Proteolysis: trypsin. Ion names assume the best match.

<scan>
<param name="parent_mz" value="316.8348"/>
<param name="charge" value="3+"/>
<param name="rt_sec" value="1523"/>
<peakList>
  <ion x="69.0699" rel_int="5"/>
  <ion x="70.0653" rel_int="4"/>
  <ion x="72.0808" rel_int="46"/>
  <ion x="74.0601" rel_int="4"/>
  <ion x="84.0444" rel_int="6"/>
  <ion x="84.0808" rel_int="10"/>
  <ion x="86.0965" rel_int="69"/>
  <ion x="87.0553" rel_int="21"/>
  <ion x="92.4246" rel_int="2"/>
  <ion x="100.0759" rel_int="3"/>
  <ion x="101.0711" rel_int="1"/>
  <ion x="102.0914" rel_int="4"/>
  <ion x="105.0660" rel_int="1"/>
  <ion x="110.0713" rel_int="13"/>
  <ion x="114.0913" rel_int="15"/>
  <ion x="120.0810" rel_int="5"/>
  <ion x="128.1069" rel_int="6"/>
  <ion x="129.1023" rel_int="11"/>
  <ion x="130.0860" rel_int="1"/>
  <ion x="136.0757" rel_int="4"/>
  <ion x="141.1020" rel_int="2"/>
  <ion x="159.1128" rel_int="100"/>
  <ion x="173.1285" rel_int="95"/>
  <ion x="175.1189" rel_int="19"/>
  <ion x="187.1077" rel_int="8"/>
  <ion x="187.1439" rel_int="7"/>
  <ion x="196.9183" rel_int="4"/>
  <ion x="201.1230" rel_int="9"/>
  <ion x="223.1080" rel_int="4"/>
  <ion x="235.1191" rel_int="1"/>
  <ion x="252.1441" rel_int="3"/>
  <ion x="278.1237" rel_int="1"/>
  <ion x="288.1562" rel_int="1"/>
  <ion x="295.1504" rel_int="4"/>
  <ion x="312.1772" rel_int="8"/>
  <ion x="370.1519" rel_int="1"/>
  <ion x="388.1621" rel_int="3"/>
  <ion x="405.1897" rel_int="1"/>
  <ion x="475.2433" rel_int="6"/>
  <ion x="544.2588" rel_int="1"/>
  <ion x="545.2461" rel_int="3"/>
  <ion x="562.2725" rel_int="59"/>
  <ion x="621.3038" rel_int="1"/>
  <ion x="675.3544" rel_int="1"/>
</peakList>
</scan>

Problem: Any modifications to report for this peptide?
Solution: Negative.

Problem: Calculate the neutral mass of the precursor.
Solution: Take the m/z, subtract 1.00728, multiply what remains by 3, and you get 947.483 Da.

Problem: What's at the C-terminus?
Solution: Arginine, written R.

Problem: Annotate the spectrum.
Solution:
- y1 +R, 175.1189
- y2 +H, 312.1772
- y3 +Y, 475.2433
- y4 +S, 562.2725
- y5 +I, 675.3544
- b2 +SV, 187.1077
- y2-NH3, 295.1504
- y4-H2O, 544.2588
- y4-NH3, 545.2461
- a2, 159.1128
- internal-SI-CO, 173.1285
- internal-SI, 201.1230
- internal-SIS, 288.1562
- internal-SYH-H2O, 370.1519
- internal-SYH, 388.1621
- imm V, 72.0808
- imm L/I, 86.0965
- imm H, 110.0713
- imm Y, 136.0757

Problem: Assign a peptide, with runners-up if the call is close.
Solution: {"SVSISYHR": "99%"}

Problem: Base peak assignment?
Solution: The peak at m/z 159.1128 is the ion a2, which here means the first 2 residues (SV), charge 1+, minus CO.

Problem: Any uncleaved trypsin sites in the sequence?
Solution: Zero.

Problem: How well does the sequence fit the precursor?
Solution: The m/z calculates to 316.8348, so the error is +0.1 ppm.

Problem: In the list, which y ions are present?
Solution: y1, y2, y3, y4 and y5.